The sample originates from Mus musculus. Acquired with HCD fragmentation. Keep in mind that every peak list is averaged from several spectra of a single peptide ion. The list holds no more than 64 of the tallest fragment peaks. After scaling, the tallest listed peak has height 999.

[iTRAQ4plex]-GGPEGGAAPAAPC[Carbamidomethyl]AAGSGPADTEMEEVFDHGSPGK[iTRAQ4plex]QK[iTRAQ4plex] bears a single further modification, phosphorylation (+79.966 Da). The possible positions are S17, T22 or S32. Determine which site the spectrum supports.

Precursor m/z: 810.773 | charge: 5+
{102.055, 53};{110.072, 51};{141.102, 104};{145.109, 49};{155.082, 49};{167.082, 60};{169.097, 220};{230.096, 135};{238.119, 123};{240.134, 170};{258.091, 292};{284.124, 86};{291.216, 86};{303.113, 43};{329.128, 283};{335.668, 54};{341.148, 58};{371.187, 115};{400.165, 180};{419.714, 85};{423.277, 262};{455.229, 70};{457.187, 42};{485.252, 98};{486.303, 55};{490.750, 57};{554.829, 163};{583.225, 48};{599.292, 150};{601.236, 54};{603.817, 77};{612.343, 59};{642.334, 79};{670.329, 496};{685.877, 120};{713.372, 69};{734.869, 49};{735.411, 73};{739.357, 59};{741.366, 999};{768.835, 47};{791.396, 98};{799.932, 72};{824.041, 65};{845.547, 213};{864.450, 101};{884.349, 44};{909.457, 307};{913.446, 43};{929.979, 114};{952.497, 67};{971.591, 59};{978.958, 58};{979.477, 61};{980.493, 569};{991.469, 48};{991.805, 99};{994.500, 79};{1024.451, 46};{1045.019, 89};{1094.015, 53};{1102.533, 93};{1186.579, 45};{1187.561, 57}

The site is S32, that is, [iTRAQ4plex]-GGPEGGAAPAAPC[Carbamidomethyl]AAGSGPADTEMEEVFDHGS[Phospho]PGK[iTRAQ4plex]QK[iTRAQ4plex]. A fit to y8^2 at 603.817, y10^2 at 734.869 and y14^2 at 978.958 is obtained with S32 and not with T22. The evidence from y8^2 at 603.817, y19^3 at 824.041 and y14^2 at 978.958 fits S32 and not S17.

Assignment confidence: high
Assignments: y1 291.216 | y5 845.547 | y5^2 423.277 | y8^2 603.817 | y10^2 734.869 | y13^2 913.446 | y14^2 978.958 | y16^2 1094.015 | y19^3 824.041 | b4 485.252 | b6 599.292 | b7 670.329 | b8 741.366 | b10 909.457 | b11 980.493 | y7-H3PO4 971.591 | y7-H3PO4^2 486.303 | y8-H3PO4^2 554.829 | y9-H3PO4^2 612.343 | y10-H3PO4^2 685.877 | y11-H3PO4^2 735.411 | y12-H3PO4^2 799.932 | y13-H3PO4^2 864.450 | y14-H3PO4^2 929.979 | y16-H3PO4^2 1045.019 | y17-H3PO4^2 1102.533 | y19-H3PO4^2 1186.579 | a7 642.334 | a8 713.372 | a11 952.497 | internal AP-CO 141.102 | internal GP 155.082 | internal AP 169.097 | internal PC[Carbamidomethyl]-CO 230.096 | internal AAP 240.134 | internal PC[Carbamidomethyl] 258.091 | internal GPE 284.124 | internal C[Carbamidomethyl]AA 303.113 | internal APC[Carbamidomethyl] 329.128 | internal GPEG 341.148 | internal FDH 400.165 | internal FDHG 457.187 | E immonium 102.055 | H immonium 110.072 | tag ion 145.109